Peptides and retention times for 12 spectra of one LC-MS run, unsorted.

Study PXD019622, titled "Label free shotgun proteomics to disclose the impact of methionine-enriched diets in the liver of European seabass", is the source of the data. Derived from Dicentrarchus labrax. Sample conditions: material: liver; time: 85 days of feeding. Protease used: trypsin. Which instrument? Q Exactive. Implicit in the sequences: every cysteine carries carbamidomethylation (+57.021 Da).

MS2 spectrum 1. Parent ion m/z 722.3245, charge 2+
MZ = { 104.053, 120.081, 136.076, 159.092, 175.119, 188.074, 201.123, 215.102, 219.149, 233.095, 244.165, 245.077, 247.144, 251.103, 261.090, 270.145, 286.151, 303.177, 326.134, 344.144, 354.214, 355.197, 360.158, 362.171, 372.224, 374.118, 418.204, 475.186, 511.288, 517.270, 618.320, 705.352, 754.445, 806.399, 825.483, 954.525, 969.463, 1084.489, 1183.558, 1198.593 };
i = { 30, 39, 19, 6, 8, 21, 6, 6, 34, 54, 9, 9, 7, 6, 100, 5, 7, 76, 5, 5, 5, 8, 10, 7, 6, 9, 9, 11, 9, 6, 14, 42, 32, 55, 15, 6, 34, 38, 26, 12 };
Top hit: MEVDYTSTVDQR - almost certain
What each peak is: 104.053 [imm M], 136.076 [imm Y], 175.119 [y1], 201.123 [internal-TV], 215.102 [internal-VD], 233.095 [a2], 261.090 [b2], 286.151 [y2-17], 303.177 [y2], 326.134 [internal-EVD-18], 344.144 [internal-EVD], 360.158 [b3], 418.204 [y3], 475.186 [b4], 517.270 [y4], 618.320 [y5], 705.352 [y6], 806.399 [y7], 969.463 [y8], 1084.489 [y9], 1183.558 [y10]
tR = 52.9 min

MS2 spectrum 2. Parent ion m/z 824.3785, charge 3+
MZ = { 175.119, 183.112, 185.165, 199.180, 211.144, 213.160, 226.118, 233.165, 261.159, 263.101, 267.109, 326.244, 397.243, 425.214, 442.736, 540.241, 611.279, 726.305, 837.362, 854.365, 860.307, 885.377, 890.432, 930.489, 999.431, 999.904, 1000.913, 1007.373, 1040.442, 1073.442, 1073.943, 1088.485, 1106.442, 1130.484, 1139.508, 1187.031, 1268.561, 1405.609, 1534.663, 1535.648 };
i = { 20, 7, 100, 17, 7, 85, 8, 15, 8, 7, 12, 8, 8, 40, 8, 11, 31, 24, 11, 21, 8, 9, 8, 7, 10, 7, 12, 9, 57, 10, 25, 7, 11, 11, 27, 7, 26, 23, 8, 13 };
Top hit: VLIFDDSFEHEVWQDADSYR - almost certain
What each peak is: 175.119 [y1], 185.165 [a2], 213.160 [b2], 233.165 [internal-IF-28], 261.159 [internal-IF], 263.101 [internal-FD], 267.109 [internal-EH], 326.244 [b3], 425.214 [y3], 540.241 [y4], 611.279 [y5], 726.305 [y6], 854.365 [y7], 999.904 [y16^2+], 1040.442 [y8], 1073.442 [y17^2+], 1073.943 [y17^2+ 13C], 1139.508 [y9], 1268.561 [y10], 1405.609 [y11], 1534.663 [y12]
tR = 135.7 min

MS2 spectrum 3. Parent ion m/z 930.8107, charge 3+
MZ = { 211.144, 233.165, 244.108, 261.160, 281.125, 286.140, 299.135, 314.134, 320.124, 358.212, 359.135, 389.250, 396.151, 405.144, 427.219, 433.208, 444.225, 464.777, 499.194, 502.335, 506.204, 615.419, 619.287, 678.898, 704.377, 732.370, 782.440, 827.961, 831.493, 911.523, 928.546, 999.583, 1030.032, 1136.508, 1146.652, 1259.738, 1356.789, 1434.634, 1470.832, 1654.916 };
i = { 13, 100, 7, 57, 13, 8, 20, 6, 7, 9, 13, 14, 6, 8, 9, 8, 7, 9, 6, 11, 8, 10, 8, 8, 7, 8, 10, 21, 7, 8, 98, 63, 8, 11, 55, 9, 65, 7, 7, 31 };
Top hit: FIIDGWSAMDPSNPLFAPSELLNKK - almost certain
What each peak is: 211.144 [internal-PL], 233.165 [a2], 244.108 [internal-GW], 261.160 [b2], 281.125 [internal-PSN-18], 286.140 [internal-IDG], 299.135 [internal-PSN], 314.134 [internal-PSE], 358.212 [internal-PLF], 359.135 [internal-DGW], 389.250 [y3], 405.144 [internal-SAMD], 427.219 [internal-PSEL], 464.777 [y8^2+], 502.335 [y4], 615.419 [y5], 678.898 [y12^2+], 704.377 [a6], 732.370 [b6], 827.961 [y15^2+], 831.493 [y7], 911.523 [y8-17], 928.546 [y8], 999.583 [y9], 1030.032 [y19^2+], 1136.508 [b10], 1146.652 [y10], 1259.738 [y11], 1356.789 [y12], 1434.634 [b13], 1470.832 [y13], 1654.916 [y15]
tR = 144.4 min

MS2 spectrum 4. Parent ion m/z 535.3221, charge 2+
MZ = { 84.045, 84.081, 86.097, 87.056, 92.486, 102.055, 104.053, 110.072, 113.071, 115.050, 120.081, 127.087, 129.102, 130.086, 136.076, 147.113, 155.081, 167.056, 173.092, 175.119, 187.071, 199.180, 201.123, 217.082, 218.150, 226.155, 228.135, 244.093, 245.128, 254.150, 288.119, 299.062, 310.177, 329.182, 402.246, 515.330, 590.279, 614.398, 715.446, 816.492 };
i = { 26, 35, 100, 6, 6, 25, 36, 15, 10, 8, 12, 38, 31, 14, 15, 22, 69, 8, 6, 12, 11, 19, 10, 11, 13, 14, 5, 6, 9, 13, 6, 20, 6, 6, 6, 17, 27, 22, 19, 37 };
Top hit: GPVTTVIVQR - almost certain
What each peak is: 84.045 [imm Q-17], 86.097 [imm L/I], 127.087 [a2], 155.081 [b2], 175.119 [y1], 201.123 [internal-VT], 226.155 [a3], 228.135 [internal-VQ], 254.150 [b3], 402.246 [y3], 515.330 [y4], 614.398 [y5], 715.446 [y6], 816.492 [y7]
tR = 43.9 min

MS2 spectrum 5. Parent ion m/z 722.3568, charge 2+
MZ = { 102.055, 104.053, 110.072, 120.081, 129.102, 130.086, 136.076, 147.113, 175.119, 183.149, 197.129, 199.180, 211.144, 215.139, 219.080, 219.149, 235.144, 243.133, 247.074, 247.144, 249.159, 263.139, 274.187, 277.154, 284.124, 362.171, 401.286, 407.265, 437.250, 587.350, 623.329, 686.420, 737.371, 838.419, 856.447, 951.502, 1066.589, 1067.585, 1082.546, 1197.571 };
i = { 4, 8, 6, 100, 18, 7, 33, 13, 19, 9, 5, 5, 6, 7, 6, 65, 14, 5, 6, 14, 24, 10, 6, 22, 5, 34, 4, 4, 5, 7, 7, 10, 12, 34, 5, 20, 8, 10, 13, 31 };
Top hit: FVDMLTNWYVR - almost certain
What each peak is: 104.053 [imm M], 120.081 [imm F], 136.076 [imm Y], 175.119 [y1], 197.129 [internal-LT-18], 215.139 [internal-LT], 219.080 [internal-DM-28], 219.149 [a2], 235.144 [internal-YV-28], 247.074 [internal-DM], 247.144 [b2], 263.139 [internal-YV], 274.187 [y2], 362.171 [b3], 437.250 [y3], 623.329 [y4], 737.371 [y5], 838.419 [y6], 951.502 [y7], 1082.546 [y8], 1197.571 [y9]
tR = 129.1 min

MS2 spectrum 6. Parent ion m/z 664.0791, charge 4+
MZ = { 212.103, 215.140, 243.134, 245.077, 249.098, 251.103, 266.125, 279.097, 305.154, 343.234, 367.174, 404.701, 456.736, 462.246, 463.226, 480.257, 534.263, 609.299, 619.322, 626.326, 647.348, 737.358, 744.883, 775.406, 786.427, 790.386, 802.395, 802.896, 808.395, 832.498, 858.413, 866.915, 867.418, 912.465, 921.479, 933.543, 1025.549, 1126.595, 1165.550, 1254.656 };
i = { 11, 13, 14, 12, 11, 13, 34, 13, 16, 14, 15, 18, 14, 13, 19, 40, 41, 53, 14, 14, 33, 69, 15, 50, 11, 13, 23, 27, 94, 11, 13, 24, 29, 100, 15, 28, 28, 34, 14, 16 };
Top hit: HQTLEQALEDYAQTIHQLANSSR - almost certain
What each peak is: 215.140 [internal-TL], 243.134 [internal-LE], 245.077 [internal-ED], 249.098 [b2-17], 251.103 [internal-DY-28], 266.125 [b2], 279.097 [internal-DY], 305.154 [b5^2+], 367.174 [b3], 404.701 [b7^2+], 456.736 [y8^2+], 462.246 [b4-18], 463.226 [y4], 480.257 [b4], 534.263 [y5], 609.299 [b5], 619.322 [y11-17^2+], 647.348 [y6], 737.358 [b6], 744.883 [y13^2+], 775.406 [y7], 790.386 [b7-18], 802.395 [y14^2+], 802.896 [y14^2+ 13C], 808.395 [b7], 866.915 [y15^2+], 867.418 [y15^2+ 13C], 912.465 [y8], 921.479 [b8], 1025.549 [y9], 1126.595 [y10], 1165.550 [b10], 1254.656 [y11]
tR = 134.6 min

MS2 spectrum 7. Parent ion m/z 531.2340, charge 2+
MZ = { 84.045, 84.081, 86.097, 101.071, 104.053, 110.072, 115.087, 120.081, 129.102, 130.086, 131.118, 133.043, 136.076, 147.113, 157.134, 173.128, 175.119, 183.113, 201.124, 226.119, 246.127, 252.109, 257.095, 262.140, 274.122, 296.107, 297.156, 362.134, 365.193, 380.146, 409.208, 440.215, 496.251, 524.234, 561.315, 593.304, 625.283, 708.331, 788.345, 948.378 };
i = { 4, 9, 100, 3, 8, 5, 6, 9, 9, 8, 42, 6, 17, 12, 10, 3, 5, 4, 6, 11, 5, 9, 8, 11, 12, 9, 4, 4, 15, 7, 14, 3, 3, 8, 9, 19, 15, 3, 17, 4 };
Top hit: LCYTDFDK - almost certain
What each peak is: 84.081 [imm K-17], 86.097 [imm L/I], 120.081 [imm F], 129.102 [y1-18], 130.086 [y1-17], 133.043 [imm C(cam)], 136.076 [imm Y], 147.113 [y1], 246.127 [a2], 262.140 [y2], 274.122 [b2], 362.134 [internal-YTD-18], 380.146 [internal-YTD], 409.208 [y3], 524.234 [y4], 625.283 [y5], 788.345 [y6], 948.378 [y7]
tR = 62.0 min

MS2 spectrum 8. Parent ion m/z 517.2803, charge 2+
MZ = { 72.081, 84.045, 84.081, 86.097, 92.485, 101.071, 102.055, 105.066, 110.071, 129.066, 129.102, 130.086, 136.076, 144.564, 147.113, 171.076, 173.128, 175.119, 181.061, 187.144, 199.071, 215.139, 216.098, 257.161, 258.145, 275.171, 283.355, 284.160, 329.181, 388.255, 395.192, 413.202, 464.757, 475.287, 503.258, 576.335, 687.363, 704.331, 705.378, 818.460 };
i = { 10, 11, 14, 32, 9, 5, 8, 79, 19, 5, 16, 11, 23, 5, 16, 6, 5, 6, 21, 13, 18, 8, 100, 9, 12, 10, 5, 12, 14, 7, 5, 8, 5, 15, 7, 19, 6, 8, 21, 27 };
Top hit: SQLETSLQK - almost certain
What each peak is: 84.045 [imm E-18], 84.081 [imm K-17], 86.097 [imm L/I], 101.071 [imm Q], 102.055 [imm E], 129.102 [y1-18], 130.086 [y1-17], 147.113 [y1], 199.071 [b2-17], 216.098 [b2], 257.161 [y2-18], 258.145 [y2-17], 275.171 [y2], 329.181 [b3], 388.255 [y3], 464.757 [y8-18^2+], 475.287 [y4], 576.335 [y5], 687.363 [y6-18], 705.378 [y6], 818.460 [y7]
tR = 27.9 min

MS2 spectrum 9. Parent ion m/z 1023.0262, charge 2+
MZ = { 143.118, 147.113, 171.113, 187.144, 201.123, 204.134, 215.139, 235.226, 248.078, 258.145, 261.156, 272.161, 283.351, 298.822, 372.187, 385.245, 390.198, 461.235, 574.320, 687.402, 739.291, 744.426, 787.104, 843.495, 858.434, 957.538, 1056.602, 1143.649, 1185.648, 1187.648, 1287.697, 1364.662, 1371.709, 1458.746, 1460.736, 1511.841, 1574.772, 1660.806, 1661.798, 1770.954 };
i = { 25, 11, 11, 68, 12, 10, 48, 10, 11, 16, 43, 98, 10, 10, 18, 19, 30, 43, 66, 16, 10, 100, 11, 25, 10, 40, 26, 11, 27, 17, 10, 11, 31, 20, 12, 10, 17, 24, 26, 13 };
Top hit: TLGLSDSGEEVNVGILAEGGK - almost certain
What each peak is: 143.118 [internal-LG-28], 147.113 [y1], 171.113 [internal-LG], 187.144 [a2], 201.123 [internal-LS], 204.134 [y2], 215.139 [b2], 258.145 [internal-GLS], 261.156 [y3], 272.161 [b3], 372.187 [y4-18], 385.245 [b4], 390.198 [y4], 461.235 [y5], 574.320 [y6], 687.402 [y7], 744.426 [y8], 843.495 [y9], 957.538 [y10], 1056.602 [y11], 1185.648 [y12], 1371.709 [y14], 1458.746 [y15], 1660.806 [y17], 1661.798 [y17 13C]
tR = 113.5 min

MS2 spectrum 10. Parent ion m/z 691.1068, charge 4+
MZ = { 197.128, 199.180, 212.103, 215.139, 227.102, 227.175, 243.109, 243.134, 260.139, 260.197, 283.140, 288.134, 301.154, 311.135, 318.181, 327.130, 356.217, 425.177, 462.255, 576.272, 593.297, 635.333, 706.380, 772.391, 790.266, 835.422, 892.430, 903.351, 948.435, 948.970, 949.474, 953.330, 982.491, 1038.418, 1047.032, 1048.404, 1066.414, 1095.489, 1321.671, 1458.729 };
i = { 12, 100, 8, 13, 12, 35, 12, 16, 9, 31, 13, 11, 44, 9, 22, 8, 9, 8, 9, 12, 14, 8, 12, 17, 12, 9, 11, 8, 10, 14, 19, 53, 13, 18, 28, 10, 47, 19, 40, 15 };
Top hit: ILEAGANPVIGHMHPEIFEIMSDIK - almost certain
What each peak is: 197.128 [internal-PV], 199.180 [a2], 212.103 [internal-NP], 215.139 [internal-LE-28], 227.102 [internal-PE], 227.175 [b2], 243.109 [internal-GAN], 243.134 [internal-LE], 260.197 [y2], 283.140 [internal-ANP], 356.217 [b3], 462.255 [y4], 593.297 [y5], 635.333 [internal-PVIGHM], 706.380 [y6], 835.422 [y7], 892.430 [y15^2+], 948.970 [y16^2+], 949.474 [y16^2+ 13C], 982.491 [y8], 1047.032 [y18^2+], 1321.671 [y11], 1458.729 [y12]
tR = 133.2 min

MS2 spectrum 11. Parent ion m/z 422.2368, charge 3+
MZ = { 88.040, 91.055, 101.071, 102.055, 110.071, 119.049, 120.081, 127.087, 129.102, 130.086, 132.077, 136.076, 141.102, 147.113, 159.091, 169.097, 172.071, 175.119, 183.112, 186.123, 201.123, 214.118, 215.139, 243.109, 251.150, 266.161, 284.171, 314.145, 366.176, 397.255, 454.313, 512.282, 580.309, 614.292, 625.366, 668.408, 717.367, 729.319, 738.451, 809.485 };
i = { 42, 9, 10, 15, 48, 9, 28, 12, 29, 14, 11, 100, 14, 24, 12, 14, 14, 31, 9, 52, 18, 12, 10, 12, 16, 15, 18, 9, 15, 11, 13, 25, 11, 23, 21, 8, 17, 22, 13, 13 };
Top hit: NVNQALLDLHK - almost certain
What each peak is: 88.040 [imm D], 101.071 [imm Q], 110.071 [imm H], 129.102 [y1-18], 130.086 [y1-17], 147.113 [y1], 186.123 [a2], 214.118 [b2], 266.161 [y2-18], 284.171 [y2], 314.145 [internal-NQA], 366.176 [internal-DLH], 397.255 [y3], 512.282 [y4], 625.366 [y5], 738.451 [y6], 809.485 [y7]
tR = 50.1 min

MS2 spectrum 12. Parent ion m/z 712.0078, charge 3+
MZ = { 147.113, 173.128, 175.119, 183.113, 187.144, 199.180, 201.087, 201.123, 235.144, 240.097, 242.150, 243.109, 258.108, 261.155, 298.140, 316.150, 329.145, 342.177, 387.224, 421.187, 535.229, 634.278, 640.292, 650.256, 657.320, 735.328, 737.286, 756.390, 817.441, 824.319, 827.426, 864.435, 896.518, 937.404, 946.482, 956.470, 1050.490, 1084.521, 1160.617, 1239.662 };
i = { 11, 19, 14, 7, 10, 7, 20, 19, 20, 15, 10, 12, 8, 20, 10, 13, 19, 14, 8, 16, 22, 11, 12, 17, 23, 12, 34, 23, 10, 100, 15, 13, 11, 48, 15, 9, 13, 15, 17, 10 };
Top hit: VTDVNQVAEQLLSSDNCNK - almost certain
What each peak is: 147.113 [y1], 173.128 [a2], 183.113 [b2-18], 201.087 [internal-AE], 201.123 [b2], 240.097 [internal-EQ-18], 242.150 [internal-QL], 243.109 [internal-NQ], 258.108 [internal-EQ], 261.155 [y2], 298.140 [b3-18], 316.150 [b3], 329.145 [internal-DVN], 342.177 [internal-VNQ], 421.187 [y3], 535.229 [y4], 640.292 [b6-17], 650.256 [y5], 657.320 [b6], 737.286 [y6], 756.390 [b7], 824.319 [y7], 827.426 [b8], 937.404 [y8], 956.470 [b9], 1050.490 [y9], 1084.521 [b10]
tR = 109.1 min